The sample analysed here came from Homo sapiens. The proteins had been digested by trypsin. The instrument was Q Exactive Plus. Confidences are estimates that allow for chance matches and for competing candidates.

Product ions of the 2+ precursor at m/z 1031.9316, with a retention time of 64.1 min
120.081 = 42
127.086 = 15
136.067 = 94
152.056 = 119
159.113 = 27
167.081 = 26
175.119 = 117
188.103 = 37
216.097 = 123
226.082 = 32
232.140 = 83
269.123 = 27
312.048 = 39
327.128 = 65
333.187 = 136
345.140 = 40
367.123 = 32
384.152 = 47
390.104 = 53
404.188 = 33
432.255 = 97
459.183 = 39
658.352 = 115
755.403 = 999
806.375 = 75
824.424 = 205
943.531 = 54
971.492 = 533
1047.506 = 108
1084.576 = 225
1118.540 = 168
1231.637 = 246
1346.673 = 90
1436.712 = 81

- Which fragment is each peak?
  120.081 immonium F, 175.119 y1, 188.103 a2, 216.097 b2, 232.140 y2, 327.128 b3-H2O, 333.187 y3, 345.140 b3, 390.104 int NC(cam)D, 432.255 y4, 459.183 b4, 658.352 y6, 755.403 y7, 824.424 y8-H3PO4, 971.492 y9-H3PO4, 1084.576 y10-H3PO4, 1231.637 y11-H3PO4, 1346.673 y12-H3PO4

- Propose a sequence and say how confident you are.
  NTENC(cam)DFLFS(ph)PPEVTGR
ID confidence: high, 99%

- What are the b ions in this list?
  b2, b3 and b4.

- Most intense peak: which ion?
  m/z 755.403 is assigned as y7, that is, the last 7 residues (PPEVTGR), charge 1+.

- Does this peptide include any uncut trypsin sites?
  None present.